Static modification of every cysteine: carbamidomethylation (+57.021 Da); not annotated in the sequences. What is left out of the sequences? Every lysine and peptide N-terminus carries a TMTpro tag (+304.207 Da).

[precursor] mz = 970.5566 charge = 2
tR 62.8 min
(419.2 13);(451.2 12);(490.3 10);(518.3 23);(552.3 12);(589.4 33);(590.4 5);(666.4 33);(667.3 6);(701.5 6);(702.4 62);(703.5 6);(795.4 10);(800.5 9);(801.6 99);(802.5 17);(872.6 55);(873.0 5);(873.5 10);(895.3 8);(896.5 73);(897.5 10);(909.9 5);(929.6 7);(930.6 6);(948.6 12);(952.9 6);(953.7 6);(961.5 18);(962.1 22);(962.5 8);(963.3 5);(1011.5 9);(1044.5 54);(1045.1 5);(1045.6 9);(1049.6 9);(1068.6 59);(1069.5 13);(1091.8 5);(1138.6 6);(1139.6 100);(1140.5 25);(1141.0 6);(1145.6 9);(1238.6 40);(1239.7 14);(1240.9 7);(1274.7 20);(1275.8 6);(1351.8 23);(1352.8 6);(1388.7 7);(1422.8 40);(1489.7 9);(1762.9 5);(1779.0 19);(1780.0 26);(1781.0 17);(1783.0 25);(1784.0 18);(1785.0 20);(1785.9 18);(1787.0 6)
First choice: NVALVAGDTENTK
Confidence: high, 99%
Runners-up: none found
PTMs: only the fixed ones
Formula: C71[13C]14H144N18[15N]4O28
Monoisotopic mass: 1939.0872 Da
Matched intensity: 75%
Cleavages seen: 12 of 12
Source protein: Extracellular matrix protein 1 (ECM1, A0A5K1UPK1)
Protein positions: 533-545
Protein's organism: Macaca mulatta
Measured neutral mass: 1939.099 Da
Interpreted peaks: 1139.6: y8, 801.6: b5, 896.5: y5, 702.4: b4, 1068.6: y7, 872.6: b6, 1044.5: b8, 1422.8: y11, 1238.6: y9, 589.4: b3, 666.4: y3, 1140.5: y8 iso1, 1351.8: y10, 518.3: b2, 1274.7: b10, 961.5: precursor-H2O²⁺, 802.5: b5 iso1, 1239.7: y9 iso1, 419.2: b1, 1069.5: y7 iso1, 552.3: y2, 451.2: y1, 795.4: y4, 490.3: a2, 897.5: y5 iso1, 1489.7: b12, 1011.5: y6, 1145.6: b9, 1388.7: b11, 929.6: b7, 1275.8: b10 iso1, 667.3: y3 iso1, 703.5: b4 iso1, 1352.8: y10 iso1, 590.4: b3 iso1

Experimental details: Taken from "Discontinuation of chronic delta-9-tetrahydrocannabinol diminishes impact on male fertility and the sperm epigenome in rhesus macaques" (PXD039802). Species of origin: Macaca mulatta. Experimental condition: run type: fraction series; material: seminal fluid; mixed conditions: pre-THC, moderate THC, heavy THC and post-discontinuation samples plus pooled reference. Enzymatic digestion was performed using trypsin. MS instrument: Orbitrap Fusion. Fragment m/z values are accurate only to about 0.5.